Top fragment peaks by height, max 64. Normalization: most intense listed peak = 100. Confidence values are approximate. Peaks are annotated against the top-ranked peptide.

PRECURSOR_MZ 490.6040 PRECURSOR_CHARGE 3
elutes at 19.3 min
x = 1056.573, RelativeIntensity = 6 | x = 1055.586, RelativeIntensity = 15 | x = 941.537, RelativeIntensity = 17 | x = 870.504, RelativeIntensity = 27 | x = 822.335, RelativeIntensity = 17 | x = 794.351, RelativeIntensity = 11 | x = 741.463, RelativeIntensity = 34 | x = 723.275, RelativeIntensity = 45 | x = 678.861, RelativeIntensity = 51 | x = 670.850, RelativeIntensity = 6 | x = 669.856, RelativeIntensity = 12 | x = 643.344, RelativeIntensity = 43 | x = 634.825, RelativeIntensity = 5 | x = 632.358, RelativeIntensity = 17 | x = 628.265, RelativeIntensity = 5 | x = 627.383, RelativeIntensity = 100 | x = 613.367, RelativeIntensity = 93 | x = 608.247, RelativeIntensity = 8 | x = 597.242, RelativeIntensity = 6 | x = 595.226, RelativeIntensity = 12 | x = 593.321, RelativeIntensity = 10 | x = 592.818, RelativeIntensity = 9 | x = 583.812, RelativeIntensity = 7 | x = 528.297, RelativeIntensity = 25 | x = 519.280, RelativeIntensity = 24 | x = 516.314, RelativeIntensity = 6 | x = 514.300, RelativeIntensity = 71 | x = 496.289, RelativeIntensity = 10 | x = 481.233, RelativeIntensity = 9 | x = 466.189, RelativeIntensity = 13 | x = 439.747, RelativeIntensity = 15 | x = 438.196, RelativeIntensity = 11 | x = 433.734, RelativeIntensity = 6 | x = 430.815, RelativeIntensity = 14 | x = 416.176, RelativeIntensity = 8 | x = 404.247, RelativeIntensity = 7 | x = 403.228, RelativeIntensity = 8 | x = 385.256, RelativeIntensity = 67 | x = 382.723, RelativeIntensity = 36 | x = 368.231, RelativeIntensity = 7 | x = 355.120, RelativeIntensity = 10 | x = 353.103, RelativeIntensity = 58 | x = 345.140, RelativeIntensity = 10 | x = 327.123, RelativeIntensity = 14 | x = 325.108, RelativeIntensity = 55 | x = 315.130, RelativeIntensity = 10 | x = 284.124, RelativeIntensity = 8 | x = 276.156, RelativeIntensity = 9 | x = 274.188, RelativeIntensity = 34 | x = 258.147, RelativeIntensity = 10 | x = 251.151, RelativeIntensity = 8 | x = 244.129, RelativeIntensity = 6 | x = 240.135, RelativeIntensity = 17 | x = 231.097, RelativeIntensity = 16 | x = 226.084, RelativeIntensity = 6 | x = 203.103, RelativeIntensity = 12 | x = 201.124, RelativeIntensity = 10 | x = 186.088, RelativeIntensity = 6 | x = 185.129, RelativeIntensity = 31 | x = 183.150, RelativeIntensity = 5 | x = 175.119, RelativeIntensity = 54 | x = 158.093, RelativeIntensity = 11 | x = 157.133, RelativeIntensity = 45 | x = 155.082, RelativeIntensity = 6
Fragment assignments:
175.119  y1
274.188  y2
403.228  y3
516.314  y4
613.367  y5
741.463  y6
870.504  y7
941.537  y8
1055.586  y9
528.297  y9++
592.818  y10++
643.344  y11++
678.861  y12++
185.129  b2
158.093  y1-NH3
583.812  y10-H2O++
634.825  y11-NH3++
669.856  y12-H2O++
157.133  a2
315.130  internal ENA
345.140  internal TEN
416.176  internal ATEN
593.321  y10++ M+1
Candidates:
- IATENAEKPIEVR (prob. 0.99)
Formula: C63H108N18O22
Precursor error: +1.1 ppm
Matched intensity: 42%
Neutral mass: 1468.790 Da
Residues the ladder does not order: none

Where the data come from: Sample details: organism: Plasmodium falciparum; strain: NF54; extract: streptavidin pull-down of biotinylated proteins; method: nanoLC-MS/MS Orbitrap Exploris 480 DDA positive mode. Proteins were proteolysed with trypsin. Dissociation method: HCD.